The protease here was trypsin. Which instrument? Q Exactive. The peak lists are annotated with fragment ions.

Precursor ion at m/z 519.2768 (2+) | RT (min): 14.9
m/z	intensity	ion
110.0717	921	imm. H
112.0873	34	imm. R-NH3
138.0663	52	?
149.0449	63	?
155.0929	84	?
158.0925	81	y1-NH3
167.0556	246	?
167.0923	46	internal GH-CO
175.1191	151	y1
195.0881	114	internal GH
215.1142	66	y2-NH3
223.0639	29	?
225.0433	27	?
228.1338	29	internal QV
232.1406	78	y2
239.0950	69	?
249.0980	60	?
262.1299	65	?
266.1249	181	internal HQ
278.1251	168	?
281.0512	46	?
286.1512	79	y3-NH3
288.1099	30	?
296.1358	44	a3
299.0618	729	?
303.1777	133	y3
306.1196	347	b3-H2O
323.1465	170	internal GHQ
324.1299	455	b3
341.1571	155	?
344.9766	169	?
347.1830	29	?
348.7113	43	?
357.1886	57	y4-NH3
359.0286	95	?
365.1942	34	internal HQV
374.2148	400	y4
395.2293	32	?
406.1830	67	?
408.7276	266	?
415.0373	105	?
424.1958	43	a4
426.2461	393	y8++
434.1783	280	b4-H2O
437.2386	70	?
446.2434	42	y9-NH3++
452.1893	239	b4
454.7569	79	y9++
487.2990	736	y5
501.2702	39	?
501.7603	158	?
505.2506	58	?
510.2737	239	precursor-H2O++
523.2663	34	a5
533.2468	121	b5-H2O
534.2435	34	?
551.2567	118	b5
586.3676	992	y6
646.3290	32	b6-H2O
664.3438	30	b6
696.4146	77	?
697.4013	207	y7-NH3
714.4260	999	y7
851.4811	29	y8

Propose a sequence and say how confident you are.
EGHQVIAAGR
How sure: 99%

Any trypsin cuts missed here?
Missed sites: 0.

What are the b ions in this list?
b3, b4, b5 and b6.